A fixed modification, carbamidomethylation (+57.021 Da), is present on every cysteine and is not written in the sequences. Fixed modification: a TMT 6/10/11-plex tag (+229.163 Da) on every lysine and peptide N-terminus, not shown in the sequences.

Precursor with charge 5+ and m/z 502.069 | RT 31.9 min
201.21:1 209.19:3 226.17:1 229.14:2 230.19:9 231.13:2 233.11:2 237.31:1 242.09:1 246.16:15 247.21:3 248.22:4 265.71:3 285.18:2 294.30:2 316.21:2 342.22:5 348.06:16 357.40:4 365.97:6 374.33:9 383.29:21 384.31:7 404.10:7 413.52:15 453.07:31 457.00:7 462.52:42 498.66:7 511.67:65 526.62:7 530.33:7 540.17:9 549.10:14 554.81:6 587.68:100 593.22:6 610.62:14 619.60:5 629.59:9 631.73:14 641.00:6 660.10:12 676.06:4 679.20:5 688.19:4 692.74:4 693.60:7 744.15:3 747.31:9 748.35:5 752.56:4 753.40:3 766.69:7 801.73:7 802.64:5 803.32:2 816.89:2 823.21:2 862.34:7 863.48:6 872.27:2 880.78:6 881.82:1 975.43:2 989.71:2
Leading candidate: DRPNKPAFFIDCGFHAR
P(correct): 0.99
Other candidates: nothing close
Modified residues: only the fixed ones; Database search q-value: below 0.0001; Protein match: Carboxypeptidase B (Cpb1, B2RS76); Location: 160-176; Order not shown by the fragments: D1-F8, C12-G13, A16-R17
Ions assigned: 587.68 b(11)(3+), 511.67 b(9)(3+), 462.52 b(8)(3+), 383.29 y(3), 246.16 y(2), 610.62 b(7)-H2O(2+), 549.10 b(10)(3+), 660.10 b(13)(3+), 747.31 y(6), 374.33 y(6)(2+), 384.31 y(3) 13C, 862.34 y(7), 530.33 y(4), 748.35 y(6) 13C, 265.71 y(4)(2+), 975.43 y(8)

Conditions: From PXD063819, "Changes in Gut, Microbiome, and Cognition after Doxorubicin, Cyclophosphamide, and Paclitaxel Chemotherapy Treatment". In terms of species, the sample is from Mus musculus. The proteins were cleaved with trypsin. Instrument: Orbitrap Eclipse. Fragments were measured at unit resolution, so match them within 0.5 m/z.